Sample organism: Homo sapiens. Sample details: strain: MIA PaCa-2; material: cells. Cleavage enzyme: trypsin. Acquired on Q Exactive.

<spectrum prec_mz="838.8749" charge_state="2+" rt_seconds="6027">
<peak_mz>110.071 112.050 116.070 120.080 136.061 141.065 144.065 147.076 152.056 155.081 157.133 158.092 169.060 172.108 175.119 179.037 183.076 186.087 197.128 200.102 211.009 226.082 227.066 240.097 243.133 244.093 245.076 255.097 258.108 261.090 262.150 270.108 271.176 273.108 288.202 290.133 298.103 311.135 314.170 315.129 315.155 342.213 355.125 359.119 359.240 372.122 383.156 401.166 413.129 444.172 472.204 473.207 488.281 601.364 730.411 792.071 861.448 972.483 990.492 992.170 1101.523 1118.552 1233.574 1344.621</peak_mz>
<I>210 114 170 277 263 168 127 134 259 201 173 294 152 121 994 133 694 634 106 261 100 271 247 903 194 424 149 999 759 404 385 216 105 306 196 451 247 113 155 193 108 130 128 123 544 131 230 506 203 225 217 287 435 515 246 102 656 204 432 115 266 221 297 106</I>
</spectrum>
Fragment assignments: 175.119: y1+ +R; 288.202: y2+ +L; 359.240: y3+ +A; 488.281: y4+ +E; 601.364: y5+ +L; 730.411: y6+ +E; 861.448: y7+ +M; 990.492: y8+ +E; 1118.552: y9+ +Q; 1233.574: y10+ +D; 315.129: b3+ +[+42.0106]-SAN; 444.172: b4+ +E; 158.092: y1-NH3+; 271.176: y2-NH3+; 342.213: y3-NH3+; 972.483: y8-H2O+; 1101.523: y9-NH3+; 183.076: b2-H2O+; 298.103: b3-NH3+; 314.170: int. LEA; 359.119: int. NED
Sequence: [+42.0106]-SANEDQEMELEALR
Match probability: 98%
Elemental formula: C67H109N19O29S; Error: -0.4 ppm; Intensity explained: 38%; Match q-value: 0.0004; Protein: RWD domain-containing protein 4 (RWDD4, Q6NW29); Position in protein: 2-15